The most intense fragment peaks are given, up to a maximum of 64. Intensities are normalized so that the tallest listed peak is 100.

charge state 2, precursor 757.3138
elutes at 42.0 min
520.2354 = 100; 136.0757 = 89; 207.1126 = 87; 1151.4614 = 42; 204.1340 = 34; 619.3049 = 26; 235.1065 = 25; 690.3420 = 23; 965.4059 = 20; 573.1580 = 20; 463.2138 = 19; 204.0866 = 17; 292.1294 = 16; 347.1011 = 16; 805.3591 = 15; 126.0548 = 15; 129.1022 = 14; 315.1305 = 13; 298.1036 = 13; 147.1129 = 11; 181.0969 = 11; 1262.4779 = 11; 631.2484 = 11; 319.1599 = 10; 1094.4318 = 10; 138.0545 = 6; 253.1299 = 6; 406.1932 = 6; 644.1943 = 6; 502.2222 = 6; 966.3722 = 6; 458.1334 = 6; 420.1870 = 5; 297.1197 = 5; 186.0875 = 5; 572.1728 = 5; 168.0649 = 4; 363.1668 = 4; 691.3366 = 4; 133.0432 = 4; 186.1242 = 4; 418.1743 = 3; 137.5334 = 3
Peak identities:
* 147.1129 = y1 +K
* 204.1340 = y2 +G
* 319.1599 = y3 +D
* 406.1932 = y4 +S
* 463.2138 = y5 +G
* 520.2354 = y6 +G
* 619.3049 = y7 +V
* 690.3420 = y8 +A
* 805.3591 = y9 +D
* 965.4059 = y10 +C[+57.0215]
* 1094.4318 = y11 +E
* 1151.4614 = y12 +G
* 235.1065 = b2 +AY
* 363.1668 = b3 +Q
* 420.1870 = b4 +G
* 129.1022 = y1-H2O
* 186.1242 = y2-H2O
* 502.2222 = y6-H2O
* 1262.4779 = y13-NH3
* 207.1126 = a2
* 186.0875 = internal-QG
* 292.1294 = internal-YQ
* 297.1197 = internal-QGE-H2O
* 315.1305 = internal-QGE
* 347.1011 = internal-GEC[+57.0215]
* 133.0432 = Imm-C(cam)
* 136.0757 = Imm-Y
Top hit: AYQGEC[+57.0215]DAVGGSDGK
Estimated confidence: 99%
Calculated monoisotopic mass: 1512.6151 Da | Stretches of unproven order: A1-Y2

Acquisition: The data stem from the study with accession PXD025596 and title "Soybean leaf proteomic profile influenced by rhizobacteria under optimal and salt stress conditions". The sample was prepared from Glycine max. Sample conditions: material: leaf; setting: growth chamber, vermiculite; time: 28 days after planting. Enzyme: trypsin. MS used: Q Exactive HF.